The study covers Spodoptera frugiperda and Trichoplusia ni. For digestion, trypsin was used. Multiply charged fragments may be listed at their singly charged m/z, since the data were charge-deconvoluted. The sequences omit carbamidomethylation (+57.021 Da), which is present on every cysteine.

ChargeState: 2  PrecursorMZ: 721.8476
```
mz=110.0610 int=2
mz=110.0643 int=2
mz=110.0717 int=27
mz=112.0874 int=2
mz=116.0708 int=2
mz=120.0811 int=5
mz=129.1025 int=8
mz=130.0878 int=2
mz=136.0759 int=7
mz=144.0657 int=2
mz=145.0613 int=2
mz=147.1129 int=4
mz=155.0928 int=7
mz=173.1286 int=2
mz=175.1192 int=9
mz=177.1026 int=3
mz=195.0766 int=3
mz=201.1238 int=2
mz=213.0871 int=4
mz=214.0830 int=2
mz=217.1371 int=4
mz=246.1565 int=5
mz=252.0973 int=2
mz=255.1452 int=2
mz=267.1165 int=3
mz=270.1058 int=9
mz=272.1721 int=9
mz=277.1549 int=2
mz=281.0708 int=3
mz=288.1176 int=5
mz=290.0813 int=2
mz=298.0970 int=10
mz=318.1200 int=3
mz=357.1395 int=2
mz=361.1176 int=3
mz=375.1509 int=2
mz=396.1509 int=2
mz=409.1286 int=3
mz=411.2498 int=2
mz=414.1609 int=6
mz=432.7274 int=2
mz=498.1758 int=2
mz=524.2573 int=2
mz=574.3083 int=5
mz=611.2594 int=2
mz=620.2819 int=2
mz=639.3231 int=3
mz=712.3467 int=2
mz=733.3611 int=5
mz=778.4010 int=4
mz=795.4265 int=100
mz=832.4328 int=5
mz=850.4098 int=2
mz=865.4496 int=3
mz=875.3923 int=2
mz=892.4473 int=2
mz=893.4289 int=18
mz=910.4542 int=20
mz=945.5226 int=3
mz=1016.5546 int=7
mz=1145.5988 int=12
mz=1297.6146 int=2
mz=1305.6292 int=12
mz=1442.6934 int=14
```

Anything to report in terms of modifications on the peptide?
No, none to report.

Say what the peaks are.
175.1192,y1
246.1565,y2
620.2819,y5
733.3611,y6
832.4328,y7
945.5226,y8
1016.5546,y9
1145.5988,y10
1305.6292,y11
298.0970,b2
498.1758,b4
611.2594,b5
409.1286,b3-H2O
1442.6934,prec
361.1176,internal CEA
110.0717,imm(H)
112.0874,imm(R-NH3)

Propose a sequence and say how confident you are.
HCEALVLNMEAR (secure, 99%)

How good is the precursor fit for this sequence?
The error is 0.0 ppm, given a calculated m/z of 721.8476.

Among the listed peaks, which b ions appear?
b2, b4 and b5.

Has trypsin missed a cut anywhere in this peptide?
No missed cleavages.